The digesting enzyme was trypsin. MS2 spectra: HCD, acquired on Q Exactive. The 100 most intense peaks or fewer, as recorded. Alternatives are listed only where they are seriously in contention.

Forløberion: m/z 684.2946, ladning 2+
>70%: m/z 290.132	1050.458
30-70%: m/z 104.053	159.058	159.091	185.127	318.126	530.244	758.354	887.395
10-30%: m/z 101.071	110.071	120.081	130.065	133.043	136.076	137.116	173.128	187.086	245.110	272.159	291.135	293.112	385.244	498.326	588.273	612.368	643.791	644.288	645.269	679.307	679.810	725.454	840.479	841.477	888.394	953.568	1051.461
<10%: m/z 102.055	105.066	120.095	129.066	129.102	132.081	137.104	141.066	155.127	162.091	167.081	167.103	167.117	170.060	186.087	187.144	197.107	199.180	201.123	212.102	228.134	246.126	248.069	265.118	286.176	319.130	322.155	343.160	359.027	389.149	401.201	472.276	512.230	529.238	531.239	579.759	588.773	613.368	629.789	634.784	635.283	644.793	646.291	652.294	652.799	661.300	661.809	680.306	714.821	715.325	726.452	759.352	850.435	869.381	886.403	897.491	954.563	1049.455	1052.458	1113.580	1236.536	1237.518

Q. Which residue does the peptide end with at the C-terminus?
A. That is arginine (R).

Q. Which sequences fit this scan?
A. MWYELDEESR(+10.01)
Reliability: very high

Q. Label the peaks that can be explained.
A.
102.055: immonium E
104.053: immonium M
136.076: immonium Y
159.091: immonium W
167.117: y1-18
185.127: y1
265.118: internal YE-28
272.159: y2
290.132: a2
291.135: a2 iso1
293.112: internal YE
318.126: b2
319.130: b2 iso1
401.201: y3
512.230: y4-18
530.244: y4
645.269: y5
758.354: y6
759.352: y6 iso1
869.381: y7-18
887.395: y7
888.394: y7 iso1
1050.458: y8
1051.461: y8 iso1
1052.458: y8 iso2
1236.536: y9

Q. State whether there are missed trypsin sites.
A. None were missed.

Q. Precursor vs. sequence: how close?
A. Taking 684.2942 as the calculated m/z, the error equals +0.6 ppm.